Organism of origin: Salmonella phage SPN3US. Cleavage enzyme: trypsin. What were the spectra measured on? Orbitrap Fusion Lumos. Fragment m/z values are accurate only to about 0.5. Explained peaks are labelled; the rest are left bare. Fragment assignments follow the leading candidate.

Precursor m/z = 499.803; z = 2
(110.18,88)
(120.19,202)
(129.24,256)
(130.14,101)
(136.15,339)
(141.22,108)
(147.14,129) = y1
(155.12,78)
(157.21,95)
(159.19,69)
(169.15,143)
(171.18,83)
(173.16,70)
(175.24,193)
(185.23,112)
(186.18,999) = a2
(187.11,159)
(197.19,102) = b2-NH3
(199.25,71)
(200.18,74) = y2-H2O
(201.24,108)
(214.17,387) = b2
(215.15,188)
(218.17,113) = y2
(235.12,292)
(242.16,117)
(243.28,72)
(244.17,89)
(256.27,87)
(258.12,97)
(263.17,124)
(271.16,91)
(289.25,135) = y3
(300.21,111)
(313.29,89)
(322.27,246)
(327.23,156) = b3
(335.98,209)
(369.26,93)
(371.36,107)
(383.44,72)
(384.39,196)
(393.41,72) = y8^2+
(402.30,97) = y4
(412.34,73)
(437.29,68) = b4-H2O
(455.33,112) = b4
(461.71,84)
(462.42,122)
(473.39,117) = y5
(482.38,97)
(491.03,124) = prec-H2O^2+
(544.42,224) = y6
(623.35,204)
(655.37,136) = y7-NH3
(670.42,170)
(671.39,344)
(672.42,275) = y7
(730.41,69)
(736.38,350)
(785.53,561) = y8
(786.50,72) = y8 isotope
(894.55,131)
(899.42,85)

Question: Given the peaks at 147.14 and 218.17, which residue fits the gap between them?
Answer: Gap of 71.03 observed, consistent with residue mass 71.04 for alanine (A).

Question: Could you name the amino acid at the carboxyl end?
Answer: Lysine, K.

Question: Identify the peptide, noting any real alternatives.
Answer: NVIQAAIAAK [almost certain, 99%]